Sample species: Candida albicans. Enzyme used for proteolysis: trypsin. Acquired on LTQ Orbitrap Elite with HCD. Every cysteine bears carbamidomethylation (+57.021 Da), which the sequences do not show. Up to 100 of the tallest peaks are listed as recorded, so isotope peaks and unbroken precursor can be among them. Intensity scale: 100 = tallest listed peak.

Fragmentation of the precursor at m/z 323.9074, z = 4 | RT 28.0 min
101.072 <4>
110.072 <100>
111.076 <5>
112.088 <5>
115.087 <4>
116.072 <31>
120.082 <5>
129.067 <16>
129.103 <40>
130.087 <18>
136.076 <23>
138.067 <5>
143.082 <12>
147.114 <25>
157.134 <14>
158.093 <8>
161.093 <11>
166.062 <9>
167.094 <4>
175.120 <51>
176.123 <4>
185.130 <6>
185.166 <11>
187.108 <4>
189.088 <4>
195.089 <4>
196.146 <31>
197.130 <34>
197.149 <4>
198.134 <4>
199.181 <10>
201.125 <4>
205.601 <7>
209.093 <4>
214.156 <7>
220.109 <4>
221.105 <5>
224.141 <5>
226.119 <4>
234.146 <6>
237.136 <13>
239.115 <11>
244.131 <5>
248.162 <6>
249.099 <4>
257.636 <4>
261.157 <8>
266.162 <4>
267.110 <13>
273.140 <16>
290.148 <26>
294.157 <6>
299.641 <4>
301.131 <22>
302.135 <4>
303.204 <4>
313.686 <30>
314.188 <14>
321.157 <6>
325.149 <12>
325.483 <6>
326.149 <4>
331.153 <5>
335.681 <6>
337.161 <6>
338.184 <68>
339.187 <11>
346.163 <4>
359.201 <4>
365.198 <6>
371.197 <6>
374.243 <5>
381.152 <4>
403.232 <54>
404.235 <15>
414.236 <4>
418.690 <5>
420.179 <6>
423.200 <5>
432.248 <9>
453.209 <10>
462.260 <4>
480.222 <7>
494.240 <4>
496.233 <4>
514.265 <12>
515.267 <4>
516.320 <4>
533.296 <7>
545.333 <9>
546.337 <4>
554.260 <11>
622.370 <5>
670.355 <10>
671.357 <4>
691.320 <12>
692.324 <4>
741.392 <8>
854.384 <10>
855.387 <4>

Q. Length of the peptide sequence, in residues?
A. 10 residues long.

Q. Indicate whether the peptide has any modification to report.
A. The answer is no.

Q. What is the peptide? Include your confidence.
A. ISTHYHTDYR
How sure: secure
Other possibilities: none

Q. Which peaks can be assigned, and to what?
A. y1 (175.120), y2 (338.184), y3 (453.209), y4 (554.260), y5 (691.320), y5(2+) (346.163), y6 (854.384), y7(3+) (331.153), b2 (201.125), y1-17 (158.093), y2-17 (321.157), y5-18(2+) (337.161), y6-18(2+) (418.690), internal STH (326.149), imm H (110.072), imm R-17 (112.088), imm Y (136.076), imm H isotope (111.076), y1 isotope (176.123), y2 isotope (339.187), y5 isotope (692.324), y6 isotope (855.387)